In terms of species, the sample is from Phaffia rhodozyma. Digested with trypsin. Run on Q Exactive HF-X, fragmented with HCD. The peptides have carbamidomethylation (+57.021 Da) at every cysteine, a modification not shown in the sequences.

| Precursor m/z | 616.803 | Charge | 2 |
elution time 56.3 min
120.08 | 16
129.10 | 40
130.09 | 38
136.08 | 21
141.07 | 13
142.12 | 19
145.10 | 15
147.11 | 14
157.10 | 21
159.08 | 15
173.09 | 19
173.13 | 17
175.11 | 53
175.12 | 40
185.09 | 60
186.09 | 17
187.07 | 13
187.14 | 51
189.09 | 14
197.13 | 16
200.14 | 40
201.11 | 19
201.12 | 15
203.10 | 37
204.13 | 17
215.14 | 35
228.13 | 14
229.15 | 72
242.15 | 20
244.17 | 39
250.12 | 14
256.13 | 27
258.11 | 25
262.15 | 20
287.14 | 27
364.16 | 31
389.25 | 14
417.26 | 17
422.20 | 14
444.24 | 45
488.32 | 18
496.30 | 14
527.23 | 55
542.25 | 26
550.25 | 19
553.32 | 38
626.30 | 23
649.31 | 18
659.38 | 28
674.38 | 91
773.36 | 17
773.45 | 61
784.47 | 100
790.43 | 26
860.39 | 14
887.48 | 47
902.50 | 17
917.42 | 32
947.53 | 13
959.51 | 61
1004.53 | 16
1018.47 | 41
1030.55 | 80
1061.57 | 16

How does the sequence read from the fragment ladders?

For precursor m/z 616.803 and charge 2+: neutral mass 1231.591 Da.

y ladder, read from the C-terminal end, beginning with water plus a proton (19.018):
y1 147.11: +128.09 = K
y2 204.13: +57.02 = G
y3 364.16: +160.03 = C(+57.02)
y4 527.23: +163.07 = Y
y5 626.30: +99.07 = V
y6 773.36: +147.06 = F
y7 860.39: +87.03 = S
y8 917.42: +57.03 = G
y9 1018.47: +101.05 = T
Subtracting the last y ion from MH+: 214.13 = tentatively L/I + T, order unknown

So far the sequence reads [gap 214.13]TGSFVYCGK, with masses in place of the unread parts.

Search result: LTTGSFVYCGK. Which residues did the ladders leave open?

214.13 Da is LT, whose residues add up to 214.132.
Total: 1231.591 Da calculated, 1231.591 Da from the precursor.

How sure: high, 99%
Interpreted peaks: 120.08 = immonium F, 129.10 = y1-H2O, 130.09 = y1-NH3, 136.08 = immonium Y, 147.11 = y1, 187.14 = a2, 197.13 = b2-H2O, 204.13 = y2, 215.14 = b2, 364.16 = y3, 527.23 = y4, 626.30 = y5, 773.36 = y6, 860.39 = y7, 917.42 = y8, 1018.47 = y9